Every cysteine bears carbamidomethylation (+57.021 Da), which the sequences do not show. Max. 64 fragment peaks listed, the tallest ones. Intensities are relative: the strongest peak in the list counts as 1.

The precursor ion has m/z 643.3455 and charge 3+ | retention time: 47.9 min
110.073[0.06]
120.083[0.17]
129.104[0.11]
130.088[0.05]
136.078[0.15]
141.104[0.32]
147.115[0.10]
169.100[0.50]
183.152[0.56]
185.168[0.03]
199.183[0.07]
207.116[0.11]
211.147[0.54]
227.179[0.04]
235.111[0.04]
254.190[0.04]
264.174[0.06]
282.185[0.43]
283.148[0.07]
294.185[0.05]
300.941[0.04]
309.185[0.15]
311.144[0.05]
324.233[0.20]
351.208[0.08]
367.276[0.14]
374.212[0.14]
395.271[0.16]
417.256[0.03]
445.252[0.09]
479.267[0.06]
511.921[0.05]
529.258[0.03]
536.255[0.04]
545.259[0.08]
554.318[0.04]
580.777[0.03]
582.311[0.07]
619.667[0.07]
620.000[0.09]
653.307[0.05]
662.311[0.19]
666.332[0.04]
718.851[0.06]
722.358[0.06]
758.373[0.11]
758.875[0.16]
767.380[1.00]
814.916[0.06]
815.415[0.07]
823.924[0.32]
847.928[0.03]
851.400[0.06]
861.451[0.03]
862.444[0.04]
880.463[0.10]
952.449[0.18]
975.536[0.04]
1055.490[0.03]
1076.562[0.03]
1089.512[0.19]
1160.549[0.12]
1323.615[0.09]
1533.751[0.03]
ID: APILPIYAHTENEQGFK
Probability: 99%
Share of listed intensity explained: 91% | Bonds covered: 15 of 16 | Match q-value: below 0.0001 | Source protein: MBL fold metallo-hydrolase (CKN69_08195, A0A2R7ZZD3) | Protein positions: 87-103 | Measured neutral mass: 1927.015 Da
Annotation: 110.073 immonium H, 120.083 immonium F, 129.104 y1-H2O, 130.088 y1-NH3, 136.078 immonium Y, 141.104 a2, 147.115 y1, 169.100 b2, 183.152 PI-CO internal, 199.183 IL-CO internal, 207.116 YA-CO internal, 211.147 PI internal, 227.179 IL internal, 235.111 YA internal, 254.190 a3, 264.174 b3-H2O, 282.185 b3, 294.185 y2, 324.233 PIL internal, 351.208 y3, 367.276 a4, 374.212 PIY internal, 395.271 b4, 445.252 PIYA internal, 479.267 y4, 536.255 y9-H2O^2+, 545.259 y9^2+, 580.777 y10^2+, 582.311 PIYAH internal, 619.667 y16^3+, 620.000 y16^3+ 13C, 653.307 y11-H2O^2+, 662.311 y11^2+, 718.851 y12^2+, 722.358 y6, 758.373 y13-H2O^2+, 758.875 y13-H2O^2+ 13C, 767.380 y13^2+, 814.916 y14-H2O^2+, 815.415 y14-NH3^2+, 823.924 y14^2+, 851.400 y7, 880.463 y15^2+, 952.449 y8, 1089.512 y9, 1160.549 y10, 1323.615 y11, 1533.751 y13

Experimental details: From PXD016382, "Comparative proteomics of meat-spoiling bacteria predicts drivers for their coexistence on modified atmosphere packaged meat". Sample details: material: bacterial cells; medium: meat simulation medium; time: exponential growth phase. Proteins were digested with trypsin. Acquisition details: instrument Q Exactive HF-X, fragmentation HCD.